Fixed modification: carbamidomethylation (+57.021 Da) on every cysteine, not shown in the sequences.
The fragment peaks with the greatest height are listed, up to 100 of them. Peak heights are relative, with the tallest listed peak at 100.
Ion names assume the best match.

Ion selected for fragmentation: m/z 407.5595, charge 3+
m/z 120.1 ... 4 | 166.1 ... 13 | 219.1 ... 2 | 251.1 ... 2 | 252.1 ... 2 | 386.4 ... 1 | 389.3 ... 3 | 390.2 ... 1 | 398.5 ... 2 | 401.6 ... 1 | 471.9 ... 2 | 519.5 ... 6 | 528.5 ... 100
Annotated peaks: {"166.1": "y1 +F", "471.9": "b9^2", "528.5": "b10^2 +I", "519.5": "b10-H2O^2", "120.1": "imm(F)"}
Top candidate: LRVDGKTGDIF 60%
Measured neutral mass: 1219.657 Da

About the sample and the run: Sampled organism(s): Homo sapiens. Experimental condition: method: Orbitrap Fusion Lumos, chymotrypsin digest, CID. The sample was digested using chymotrypsin. The spectra were recorded with CID fragmentation. Fragments were measured at unit resolution, so match them within 0.5 m/z.